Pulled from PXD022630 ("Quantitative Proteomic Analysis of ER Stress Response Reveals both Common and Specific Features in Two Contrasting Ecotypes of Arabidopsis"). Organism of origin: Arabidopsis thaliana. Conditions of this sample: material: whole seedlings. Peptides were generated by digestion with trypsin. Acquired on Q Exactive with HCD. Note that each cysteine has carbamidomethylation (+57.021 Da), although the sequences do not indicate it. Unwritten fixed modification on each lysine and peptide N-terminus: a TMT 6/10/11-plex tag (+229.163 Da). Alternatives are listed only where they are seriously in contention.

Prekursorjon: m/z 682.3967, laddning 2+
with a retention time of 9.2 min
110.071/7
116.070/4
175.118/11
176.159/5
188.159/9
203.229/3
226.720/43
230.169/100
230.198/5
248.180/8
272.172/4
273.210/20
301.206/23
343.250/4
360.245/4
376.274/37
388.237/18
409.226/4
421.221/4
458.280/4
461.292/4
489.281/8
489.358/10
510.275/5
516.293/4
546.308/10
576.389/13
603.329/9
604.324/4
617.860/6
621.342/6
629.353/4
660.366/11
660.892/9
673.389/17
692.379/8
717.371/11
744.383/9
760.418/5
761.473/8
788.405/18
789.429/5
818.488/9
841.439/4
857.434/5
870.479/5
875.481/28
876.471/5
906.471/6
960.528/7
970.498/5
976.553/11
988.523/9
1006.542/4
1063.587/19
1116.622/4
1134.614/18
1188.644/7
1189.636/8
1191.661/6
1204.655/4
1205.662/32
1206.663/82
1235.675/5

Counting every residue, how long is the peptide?
The peptide is 11 residues long.

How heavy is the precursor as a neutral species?
From (m/z − 1.00728) × 2 we get 1362.779 Da.

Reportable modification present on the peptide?
Negative.

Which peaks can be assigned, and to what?
376.274  y1
489.358  y2
576.389  y3
761.473  y6
818.488  y7
976.553  y9
1063.587  y10
301.206  b1
388.237  b2
489.281  b3
546.308  b4
603.329  b5
717.371  b7
788.405  b8
988.523  b10
857.434  b9-H2O
970.498  b10-H2O
273.210  a1
360.245  a2
461.292  a3
760.418  a8
960.528  a10
673.389  precursor-H2O^2+
230.169  whole tag
604.324  b5 isotope

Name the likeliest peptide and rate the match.
ASTGGGGASLK (0.99)

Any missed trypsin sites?
No site was missed.